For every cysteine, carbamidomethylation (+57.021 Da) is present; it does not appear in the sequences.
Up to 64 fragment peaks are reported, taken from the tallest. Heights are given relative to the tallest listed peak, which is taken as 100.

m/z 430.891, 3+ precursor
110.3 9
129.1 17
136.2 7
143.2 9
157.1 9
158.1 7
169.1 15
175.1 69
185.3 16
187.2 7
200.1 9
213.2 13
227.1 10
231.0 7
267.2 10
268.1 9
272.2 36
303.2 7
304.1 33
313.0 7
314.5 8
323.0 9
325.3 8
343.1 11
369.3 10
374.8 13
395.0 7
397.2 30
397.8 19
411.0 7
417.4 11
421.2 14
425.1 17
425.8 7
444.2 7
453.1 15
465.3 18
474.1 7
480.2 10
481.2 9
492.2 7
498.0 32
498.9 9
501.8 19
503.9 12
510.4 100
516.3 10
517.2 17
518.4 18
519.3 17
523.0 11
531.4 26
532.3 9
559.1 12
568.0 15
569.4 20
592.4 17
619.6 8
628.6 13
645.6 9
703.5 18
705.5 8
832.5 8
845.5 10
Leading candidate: RDPEAIRYDR (99%)
Molecular formula: C54H87N19O18
Backbone bonds with an ion: 7 of 9
From protein: Uridylate kinase (pyrH, A0A2N9AT17)
Position in protein: 176-185
Order not fixed by the main ion series: I6-R7, Y8-D9
Ion assignments: 175.1 y1; 453.1 y3; 397.2 y6^2; 510.4 y8^2; 568.0 y9^2; 272.2 b2; 369.3 b3; 185.3 b3^2; 498.0 b4; 569.4 b5; 157.1 y1-H2O; 480.2 b4-H2O; 129.1 a1; 559.1 b9^2 or y9-H2O^2; 425.1 parent-H2O^3; 136.2 Imm-Y; 498.9 b4 isotope

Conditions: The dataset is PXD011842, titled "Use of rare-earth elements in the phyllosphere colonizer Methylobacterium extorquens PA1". The sample material stems from Methylorubrum extorquens PA1. Sample details: strain: PA1; material: bacterial cells. Proteolysis was carried out with trypsin. Recorded with HCD fragmentation (instrument: Orbitrap Fusion). Fragments were measured at unit resolution, so match them within 0.5 m/z.